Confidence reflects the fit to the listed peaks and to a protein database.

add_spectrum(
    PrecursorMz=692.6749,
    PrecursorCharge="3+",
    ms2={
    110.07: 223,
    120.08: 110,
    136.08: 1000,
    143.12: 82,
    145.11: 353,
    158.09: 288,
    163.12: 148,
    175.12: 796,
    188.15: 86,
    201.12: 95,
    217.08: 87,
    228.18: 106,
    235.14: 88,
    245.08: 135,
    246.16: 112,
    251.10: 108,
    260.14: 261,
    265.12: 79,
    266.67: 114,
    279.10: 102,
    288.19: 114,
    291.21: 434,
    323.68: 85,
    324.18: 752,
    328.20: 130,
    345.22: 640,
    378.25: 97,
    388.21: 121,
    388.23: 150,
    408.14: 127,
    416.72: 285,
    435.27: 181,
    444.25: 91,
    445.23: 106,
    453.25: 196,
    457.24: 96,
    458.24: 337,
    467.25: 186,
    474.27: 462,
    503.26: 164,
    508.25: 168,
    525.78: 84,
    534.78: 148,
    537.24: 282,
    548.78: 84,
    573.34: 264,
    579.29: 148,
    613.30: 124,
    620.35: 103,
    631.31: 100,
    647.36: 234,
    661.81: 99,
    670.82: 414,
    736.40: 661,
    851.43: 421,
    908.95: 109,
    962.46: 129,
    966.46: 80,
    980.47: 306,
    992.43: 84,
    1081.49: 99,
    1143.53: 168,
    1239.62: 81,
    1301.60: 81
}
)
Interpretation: [iTRAQ4plex]-N[Deamidated]K[iTRAQ4plex]DQGTYEDYVEGLR
Confidence: confident, 99%
Other contenders: -
Molecular formula: C84[13C]6H138N22[15N]2O32
Theoretical neutral mass: 2075.0051 Da
Matched intensity: 71%
Backbone bonds with an ion: 13 of 14
From protein: Myosin light polypeptide 6 (Myl6, Q60605)
Protein positions: 80-94
Measured neutral mass: 2075.003 Da
Stretches of unproven order: G13-L14
Fragment annotation: 136.08 [imm Y], 145.11 [intact tag], 158.09 [y1-NH3], 175.12 [y1], 217.08 [internal ED-CO], 245.08 [internal ED], 251.10 [internal DY-CO], 260.14 [b1], 265.12 [internal TY], 266.67 [b2++], 279.10 [internal DY], 324.18 [b3++], 328.20 [y3-NH3], 345.22 [y3], 388.21 [b4++], 388.23 [internal K[iTRAQ4plex]D], 408.14 [internal YED], 416.72 [b5++], 457.24 [y4-NH3], 458.24 [b6-H2O++], 467.25 [b6++], 474.27 [y4], 548.78 [b7++], 573.34 [y5], 613.30 [b8++], 647.36 [b3], 661.81 [b9-H2O++], 670.82 [b9++], 736.40 [y6], 851.43 [y7], 908.95 [y14++], 962.46 [y8-H2O], 980.47 [y8], 1143.53 [y9], 1301.60 [y11]

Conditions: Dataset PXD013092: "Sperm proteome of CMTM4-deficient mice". In terms of species, the sample is from Mus musculus. Conditions of this sample: material: sperm; itraq mix: Cmtm4 knockout and wild type. The enzyme used for digestion was trypsin. Spectra were acquired on Q Exactive.